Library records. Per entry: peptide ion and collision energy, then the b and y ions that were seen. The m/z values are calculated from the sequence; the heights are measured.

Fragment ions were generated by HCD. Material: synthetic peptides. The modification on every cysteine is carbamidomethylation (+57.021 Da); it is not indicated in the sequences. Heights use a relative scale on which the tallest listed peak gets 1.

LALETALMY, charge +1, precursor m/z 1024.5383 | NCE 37
	182.0812=0.067 [y1]
	185.1284=1.000 [b2]
	298.2125=0.328 [b3]
	313.1216=0.092 [y2]
	427.2551=0.095 [b4]
	528.3028=0.106 [b5]
	599.3399=0.151 [b6]

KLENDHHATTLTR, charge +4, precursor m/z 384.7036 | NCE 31
	175.1190=0.301 [y1]
	195.1290=0.035 [y3²⁺]
	242.1863=0.017 [b2]
	245.6528=0.015 [y4²⁺]
	276.1666=1.000 [y2]
	292.1437=0.035 [b7³⁺]
	349.5053=0.009 [b9³⁺]
	389.2507=0.578 [y3]
	400.2247=0.039 [y7²⁺]
	437.7119=0.186 [b7²⁺]
	468.7541=0.022 [y8²⁺]
	473.2305=0.134 [b8²⁺]
	485.2718=0.020 [b4]
	490.2984=0.384 [y4]
	523.7543=0.041 [b9²⁺]
	526.2676=0.008 [y9²⁺]
	574.2782=0.026 [b10²⁺]
	591.3461=0.051 [y5]
	600.2988=0.045 [b5]
	647.8104=0.024 [y11²⁺]
	662.3832=0.050 [y6]
	737.3577=0.184 [b6]
	799.4421=0.025 [y7]
	874.4166=0.015 [b7]
	945.4537=0.008 [b8]

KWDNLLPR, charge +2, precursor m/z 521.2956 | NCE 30
	175.1190=0.039 [y1]
	272.1717=0.214 [y2]
	315.1815=0.061 [b2]
	385.2558=0.124 [y3]
	430.2085=0.075 [b3]
	457.2481=0.023 [y7²⁺]
	498.3398=0.073 [y4]
	612.3828=0.279 [y5]
	657.3355=0.019 [b5]
	727.4097=0.768 [y6]
	770.4196=0.057 [b6]
	913.4890=1.000 [y7]

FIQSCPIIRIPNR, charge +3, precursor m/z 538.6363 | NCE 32
	175.1190=0.056 [y1]
	261.1598=0.053 [b2]
	328.2036=0.004 [y5²⁺]
	384.7456=0.009 [y6²⁺]
	386.2146=0.021 [y3]
	389.2183=0.011 [b3]
	441.2876=0.007 [y7²⁺]
	476.2504=0.003 [b4]
	489.8140=0.117 [y8²⁺]
	499.2987=0.013 [y4]
	558.3051=0.008 [b9²⁺]
	569.8293=0.066 [y9²⁺]
	613.3453=0.408 [y10²⁺]
	614.8472=0.005 [b10²⁺]
	655.3998=0.004 [y5]
	663.3735=0.021 [b11²⁺]
	677.3746=1.000 [y11²⁺]
	720.3950=0.006 [b12²⁺]
	733.9166=0.077 [y12²⁺]
	978.6207=0.005 [y8]

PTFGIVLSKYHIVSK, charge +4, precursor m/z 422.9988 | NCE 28
	147.1128=0.271 [y1]
	199.1077=0.102 [b2]
	234.1448=0.263 [y2]
	292.1818=0.063 [y5²⁺]
	333.2133=0.237 [y3]
	358.8817=0.141 [y9³⁺]
	391.9045=0.147 [y10³⁺]
	403.1976=0.478 [b4]
	437.7609=0.100 [y7²⁺]
	446.2973=0.090 [y4]
	481.2769=0.829 [y8²⁺]
	497.6292=0.080 [y13³⁺]
	516.2817=0.554 [b5]
	537.8190=1.000 [y9²⁺]
	587.3531=0.428 [y10²⁺]
	615.3501=0.181 [b6]
	643.8952=0.071 [y11²⁺]
	672.4059=0.305 [y12²⁺]
	746.4196=0.313 [y6]
	961.5466=0.102 [y8]

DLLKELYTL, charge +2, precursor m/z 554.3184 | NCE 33
	132.1019=0.600 [y1]
	229.1183=0.544 [b2]
	233.1496=1.000 [y2]
	342.2024=0.141 [b3]
	396.2129=0.025 [y3]
	470.2973=0.049 [b4]
	488.7711=0.066 [b8²⁺]
	599.3399=0.179 [b5]
	638.3396=0.019 [y5]
	712.4240=0.380 [b6]
	766.4345=0.177 [y6]
	875.4873=0.279 [b7]
	879.5186=0.256 [y7]
	976.5350=0.097 [b8]

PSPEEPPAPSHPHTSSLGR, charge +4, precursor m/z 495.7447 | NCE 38
	175.1190=0.093 [y1]
	185.0921=0.194 [b2]
	232.1404=0.025 [y2]
	260.1479=0.015 [y5²⁺]
	282.1448=0.029 [b3]
	345.2245=0.022 [y3]
	379.2012=0.097 [y7²⁺]
	392.5354=0.024 [y11³⁺]
	411.1874=0.208 [b4]
	427.7276=0.216 [y8²⁺]
	432.2565=0.058 [y4]
	448.5653=0.022 [y13³⁺]
	480.9163=0.057 [y14³⁺]
	496.2570=0.255 [y9²⁺]
	519.2885=0.163 [y5]
	539.7731=0.064 [y10²⁺]
	540.2300=0.644 [b5]
	588.2994=0.557 [y11²⁺]
	620.3362=0.240 [y6]
	623.8180=0.156 [y12²⁺]
	637.2828=0.219 [b6]
	672.3444=0.175 [y13²⁺]
	720.8707=0.095 [y14²⁺]
	757.3951=0.166 [y7]
	805.3727=0.028 [b8]
	854.4479=1.000 [y8]
	991.5068=0.043 [y9]
	1078.5388=0.030 [y10]
	1175.5916=0.060 [y11]

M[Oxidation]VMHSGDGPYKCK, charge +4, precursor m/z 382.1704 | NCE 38
	147.1128=0.152 [y1]
	307.1435=1.000 [y2]
	348.1809=0.178 [y5²⁺]
	376.6916=0.353 [y6²⁺]
	383.5099=0.036 [y10³⁺]
	435.2384=0.275 [y3]
	462.7158=0.045 [y8²⁺]
	506.2318=0.102 [y9²⁺]
	574.7613=0.035 [y10²⁺]
	598.3018=0.330 [y4]
	695.3545=0.127 [y5]
	752.3760=0.129 [y6]
	924.4244=0.047 [y8]
	1011.4564=0.070 [y9]

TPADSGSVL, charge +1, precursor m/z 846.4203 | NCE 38
	132.1019=0.066 [y1]
	199.1077=1.000 [b2]
	231.1703=0.085 [y2]
	270.1448=0.658 [b3]
	385.1718=0.825 [b4]
	472.2038=0.175 [b5]
	616.2573=0.195 [b7]

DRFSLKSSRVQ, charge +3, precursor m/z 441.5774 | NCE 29
	147.0764=0.128 [y1]
	201.6266=0.002 [y3²⁺]
	246.1448=0.017 [y2]
	253.6215=0.011 [b4²⁺]
	272.1353=0.025 [b2]
	288.6586=0.048 [y5²⁺]
	310.1635=0.003 [b5²⁺]
	352.7061=0.132 [y6²⁺]
	374.2110=0.017 [b6²⁺]
	402.2459=0.036 [y3]
	417.7271=0.091 [b7²⁺]
	419.2037=0.031 [b3]
	452.7642=0.015 [y8²⁺]
	461.2431=0.007 [b8²⁺]
	489.2780=0.200 [y4]
	506.2358=0.253 [b4]
	526.2984=0.025 [y9²⁺]
	539.2936=0.051 [b9²⁺]
	576.3100=1.000 [y5]
	588.8278=0.043 [b10²⁺]
	619.3198=0.514 [b5]
	704.4050=0.105 [y6]
	747.4148=0.052 [b6]
	817.4890=0.003 [y7]

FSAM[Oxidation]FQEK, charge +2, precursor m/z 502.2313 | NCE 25
	147.1128=0.084 [y1]
	235.1077=0.469 [b2]
	276.1554=0.084 [y2]
	306.1448=0.049 [b3]
	349.6625=0.029 [y5²⁺]
	385.1811=0.207 [y6²⁺]
	404.2140=0.054 [y3]
	428.6971=0.157 [y7²⁺]
	453.1802=0.081 [b4]
	551.2824=0.270 [y4]
	600.2487=0.014 [b5]
	698.3178=0.301 [y5]
	728.3073=0.020 [b6]
	769.3549=1.000 [y6]
	856.3869=0.824 [y7]

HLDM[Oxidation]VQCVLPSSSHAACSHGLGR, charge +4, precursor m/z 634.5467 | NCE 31
	232.1404=0.017 [y2]
	306.6441=0.035 [b5²⁺]
	370.6734=0.084 [b6²⁺]
	402.2459=0.056 [y4]
	450.6888=0.094 [b7²⁺]
	475.2213=0.230 [y14³⁺]
	513.2126=0.116 [b4]
	533.2540=0.074 [y10²⁺]
	576.7700=0.032 [y11²⁺]
	612.2810=0.133 [b5]
	620.2860=0.101 [y12²⁺]
	626.3369=0.032 [y6]
	663.8020=0.110 [y13²⁺]
	712.3284=1.000 [y14²⁺]
	740.3396=0.140 [b6]
	768.8704=0.192 [y15²⁺]
	786.3676=0.071 [y7]
	818.4047=0.025 [y16²⁺]
	857.4047=0.090 [y8]
	898.4200=0.021 [y17²⁺]
	900.3702=0.140 [b7]
	928.4418=0.109 [y9]
	999.4387=0.134 [b8]
	1065.5007=0.022 [y10]

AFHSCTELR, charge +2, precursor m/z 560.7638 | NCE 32
	175.1190=0.151 [y1]
	219.1128=0.021 [b2]
	288.2030=0.255 [y2]
	356.1717=0.253 [b3]
	443.2037=0.128 [b4]
	451.7111=0.864 [y7²⁺]
	518.2933=0.071 [y4]
	525.2453=0.125 [y8²⁺]
	678.3239=0.238 [y5]
	765.3560=1.000 [y6]
	902.4149=0.284 [y7]

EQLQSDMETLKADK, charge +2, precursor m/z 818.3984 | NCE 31
	147.1128=0.143 [y1]
	258.1085=0.854 [b2]
	262.1397=0.195 [y2]
	333.1768=0.363 [y3]
	371.1925=0.171 [b3]
	461.2718=0.270 [y4]
	569.2764=0.023 [y10²⁺]
	574.3559=0.140 [y5]
	633.3057=0.082 [y11²⁺]
	675.4036=0.245 [y6]
	689.8478=0.240 [y12²⁺]
	804.4462=0.178 [y7]
	935.4866=0.302 [y8]
	1050.5135=0.305 [y9]
	1137.5457=1.000 [y10]
	1265.6042=0.331 [y11]
	1378.6882=0.363 [y12]